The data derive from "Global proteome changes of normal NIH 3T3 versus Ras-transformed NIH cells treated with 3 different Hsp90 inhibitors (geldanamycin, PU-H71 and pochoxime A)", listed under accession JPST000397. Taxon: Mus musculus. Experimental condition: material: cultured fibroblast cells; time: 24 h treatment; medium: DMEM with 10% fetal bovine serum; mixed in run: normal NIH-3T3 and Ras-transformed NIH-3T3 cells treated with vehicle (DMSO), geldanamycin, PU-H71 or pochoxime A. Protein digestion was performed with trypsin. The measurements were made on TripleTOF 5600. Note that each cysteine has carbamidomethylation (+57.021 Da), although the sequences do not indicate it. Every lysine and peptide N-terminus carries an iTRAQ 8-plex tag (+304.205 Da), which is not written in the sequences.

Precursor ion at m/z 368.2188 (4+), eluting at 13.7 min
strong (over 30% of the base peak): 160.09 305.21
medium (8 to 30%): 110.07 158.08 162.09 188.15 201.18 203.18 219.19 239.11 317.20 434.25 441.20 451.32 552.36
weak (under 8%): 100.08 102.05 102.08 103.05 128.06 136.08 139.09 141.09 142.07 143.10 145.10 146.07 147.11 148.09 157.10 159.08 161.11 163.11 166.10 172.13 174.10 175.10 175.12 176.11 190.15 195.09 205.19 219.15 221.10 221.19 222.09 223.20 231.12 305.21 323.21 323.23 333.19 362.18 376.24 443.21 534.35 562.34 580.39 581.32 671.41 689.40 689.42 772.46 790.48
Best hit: EFVTHTK, 99%
Formula: C53[13C]14H108N16[15N]2O18; Theoretical neutral mass: 1468.8499 Da; Precursor error: -2.6 ppm; Explained intensity: 25%; From protein: Cytosol aminopeptidase (Lap3, Q9CPY7); Organism: Mus musculus; Observed mass: 1468.846 Da; Stretches of unproven order: none
Marked peaks:
m/z 102.05: immonium E
m/z 110.07: immonium H
m/z 305.21: cleaved tag
m/z 434.25: b1
m/z 451.32: y1
m/z 534.35: y2-H2O
m/z 552.36: y2
m/z 581.32: b2
m/z 671.41: y3-H2O
m/z 689.42: y3
m/z 772.46: y4-H2O
m/z 790.48: y4